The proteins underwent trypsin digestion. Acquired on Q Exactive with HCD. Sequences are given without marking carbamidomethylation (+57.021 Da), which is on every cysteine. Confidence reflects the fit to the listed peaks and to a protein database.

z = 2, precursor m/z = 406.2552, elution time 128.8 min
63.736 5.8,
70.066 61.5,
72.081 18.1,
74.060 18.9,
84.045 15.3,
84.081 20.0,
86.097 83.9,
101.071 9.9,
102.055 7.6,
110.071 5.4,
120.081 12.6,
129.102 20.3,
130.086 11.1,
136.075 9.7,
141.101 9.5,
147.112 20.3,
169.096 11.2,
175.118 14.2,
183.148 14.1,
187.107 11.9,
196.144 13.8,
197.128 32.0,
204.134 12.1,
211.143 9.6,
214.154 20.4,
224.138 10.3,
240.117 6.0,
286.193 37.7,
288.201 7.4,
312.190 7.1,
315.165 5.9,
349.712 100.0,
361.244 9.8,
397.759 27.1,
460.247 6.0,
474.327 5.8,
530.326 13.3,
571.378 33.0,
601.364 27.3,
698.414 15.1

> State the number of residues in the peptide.
The peptide is 7 residues long.

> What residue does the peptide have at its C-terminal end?
Residue: arginine (R).

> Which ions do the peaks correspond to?
y6++ = 349.712, imm L/I = 86.097, imm P = 70.066, y5 = 601.364, imm E-H2O = 84.045, y6 = 698.414, y1 = 175.118, a2 = 183.148, y4 = 530.326, int PA = 169.096, b2 = 211.143, int PA-CO = 141.101, imm E = 102.055, y2 = 288.201

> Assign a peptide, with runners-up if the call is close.
LPAELIR
Reliability: 98%
Other possibilities: -